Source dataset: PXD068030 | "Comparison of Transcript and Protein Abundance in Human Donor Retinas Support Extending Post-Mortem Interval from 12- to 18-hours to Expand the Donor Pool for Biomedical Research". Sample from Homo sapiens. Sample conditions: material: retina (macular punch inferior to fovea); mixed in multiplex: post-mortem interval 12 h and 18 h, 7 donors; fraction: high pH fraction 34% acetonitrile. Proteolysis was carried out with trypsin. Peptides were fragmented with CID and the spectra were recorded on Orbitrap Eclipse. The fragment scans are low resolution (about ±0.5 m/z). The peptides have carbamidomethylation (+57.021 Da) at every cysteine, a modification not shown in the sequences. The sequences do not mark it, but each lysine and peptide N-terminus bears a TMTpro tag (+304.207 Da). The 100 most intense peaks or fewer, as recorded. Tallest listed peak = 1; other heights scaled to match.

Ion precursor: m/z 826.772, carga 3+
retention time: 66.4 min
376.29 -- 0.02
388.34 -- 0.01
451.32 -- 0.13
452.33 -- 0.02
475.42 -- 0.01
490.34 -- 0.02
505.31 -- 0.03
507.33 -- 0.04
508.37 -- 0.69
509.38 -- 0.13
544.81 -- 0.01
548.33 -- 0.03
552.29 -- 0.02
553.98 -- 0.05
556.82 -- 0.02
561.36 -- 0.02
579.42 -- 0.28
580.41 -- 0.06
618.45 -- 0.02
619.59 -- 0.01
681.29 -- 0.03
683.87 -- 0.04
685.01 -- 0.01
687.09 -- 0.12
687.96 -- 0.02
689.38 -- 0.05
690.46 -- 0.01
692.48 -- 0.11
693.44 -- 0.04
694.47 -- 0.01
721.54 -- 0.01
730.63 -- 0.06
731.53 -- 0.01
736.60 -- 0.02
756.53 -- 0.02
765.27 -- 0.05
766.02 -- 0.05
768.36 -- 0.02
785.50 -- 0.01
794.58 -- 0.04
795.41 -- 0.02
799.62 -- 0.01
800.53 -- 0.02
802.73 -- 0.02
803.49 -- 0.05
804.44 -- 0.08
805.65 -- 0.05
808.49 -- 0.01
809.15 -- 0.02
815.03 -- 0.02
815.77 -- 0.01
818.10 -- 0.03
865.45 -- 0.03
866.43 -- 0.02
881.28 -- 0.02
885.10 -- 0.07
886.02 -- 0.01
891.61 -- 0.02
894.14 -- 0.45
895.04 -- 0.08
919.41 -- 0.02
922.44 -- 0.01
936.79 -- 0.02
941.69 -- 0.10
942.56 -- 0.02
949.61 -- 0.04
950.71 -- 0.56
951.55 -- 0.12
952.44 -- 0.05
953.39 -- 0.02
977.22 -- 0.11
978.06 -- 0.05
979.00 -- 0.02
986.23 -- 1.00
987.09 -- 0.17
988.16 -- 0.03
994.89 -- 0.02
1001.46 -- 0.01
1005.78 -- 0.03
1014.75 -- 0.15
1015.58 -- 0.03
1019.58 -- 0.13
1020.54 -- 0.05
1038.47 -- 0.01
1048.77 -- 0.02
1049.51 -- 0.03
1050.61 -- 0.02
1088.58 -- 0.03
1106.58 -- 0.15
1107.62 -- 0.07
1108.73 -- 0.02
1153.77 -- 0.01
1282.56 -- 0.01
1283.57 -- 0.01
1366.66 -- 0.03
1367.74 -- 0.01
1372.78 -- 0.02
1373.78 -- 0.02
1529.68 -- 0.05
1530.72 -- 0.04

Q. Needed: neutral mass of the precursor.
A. Applying (m/z − 1.00728) × 3 yields 2477.294 Da.

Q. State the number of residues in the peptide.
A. 17 amino acid residues.

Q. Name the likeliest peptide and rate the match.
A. AELADSQSPYYQELAGK
Estimated confidence: 0.99
Alternatives: none close

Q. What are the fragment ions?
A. 451.32 y1, 508.37 y2, 579.42 y3, 692.48 y4, 949.61 y6, 1372.78 y9, 687.09 y9^2, 730.63 y10^2, 794.58 y11^2, 505.31 b2, 618.45 b3, 689.38 b4, 804.44 b5, 891.61 b6, 1019.58 b7, 1106.58 b8, 553.98 b8^2, 1366.66 b10, 683.87 b10^2, 1529.68 b11, 894.14 b13^2, 950.71 b14^2, 986.23 b15^2, 1014.75 b16^2, 490.34 y2-H2O, 803.49 y5-H2O, 1088.58 b8-H2O, 756.53 b11-H2O^2, 941.69 b14-H2O^2, 977.22 b15-H2O^2, 452.33 y1 isotope, 509.38 y2 isotope, 580.41 y3 isotope, 690.46 b4 isotope, 693.44 y4 isotope, 1020.54 b7 isotope, 1107.62 b8 isotope, 1367.74 b10 isotope, 1373.78 y9 isotope, 1530.72 b11 isotope

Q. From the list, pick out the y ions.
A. y1, y2, y3, y4, y6, y9, y10 and y11.

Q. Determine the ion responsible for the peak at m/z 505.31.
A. That peak, m/z 505.31, is b2: the first 2 residues (AE), charge 1+.

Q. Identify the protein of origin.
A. Interphotoreceptor matrix proteoglycan 1 (IMPG1, Q17R60), residues 249 to 265.

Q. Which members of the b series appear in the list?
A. b2, b3, b4, b5, b6, b7, b8, b10, b11, b13, b14, b15 and b16.